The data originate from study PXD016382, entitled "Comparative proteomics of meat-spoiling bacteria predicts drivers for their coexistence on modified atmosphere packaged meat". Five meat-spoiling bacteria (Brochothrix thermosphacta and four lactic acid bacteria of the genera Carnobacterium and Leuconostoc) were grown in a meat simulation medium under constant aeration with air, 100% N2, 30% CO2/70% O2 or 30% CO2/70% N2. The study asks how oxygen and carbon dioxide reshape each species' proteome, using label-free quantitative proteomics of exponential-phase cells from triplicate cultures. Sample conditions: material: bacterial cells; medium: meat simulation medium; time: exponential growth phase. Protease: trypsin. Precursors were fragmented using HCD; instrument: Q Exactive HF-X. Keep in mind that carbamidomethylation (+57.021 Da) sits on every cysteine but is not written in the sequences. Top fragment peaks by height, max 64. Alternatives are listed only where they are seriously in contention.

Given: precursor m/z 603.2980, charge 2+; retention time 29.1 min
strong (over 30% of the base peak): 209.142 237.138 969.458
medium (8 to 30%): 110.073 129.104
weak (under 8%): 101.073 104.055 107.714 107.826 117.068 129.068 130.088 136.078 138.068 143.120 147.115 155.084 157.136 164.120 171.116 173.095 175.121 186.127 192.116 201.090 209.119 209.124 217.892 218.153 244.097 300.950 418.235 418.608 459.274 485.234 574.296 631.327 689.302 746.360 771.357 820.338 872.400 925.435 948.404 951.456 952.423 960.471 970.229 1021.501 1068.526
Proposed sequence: HVPTSMNTYR
Probability: 99%
Modified residues: none
Molecular formula: C51H80N16O16S
Calculated mass: 1204.5659 Da
Precursor error: +12.9 ppm
Share of listed intensity explained: 78%
Cleavages seen: 5 of 9
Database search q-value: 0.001
Species: Carnobacterium maltaromaticum
Neutral mass: 1204.581 Da
Ion assignments: 104.055 is immonium M, 110.073 is immonium H, 136.078 is immonium Y, 175.121 is y1, 209.142 is a2, 237.138 is b2, 485.234 is y8++, 771.357 is y6, 872.400 is y7, 951.456 is y8-H2O, 952.423 is y8-NH3, 969.458 is y8, 1068.526 is y9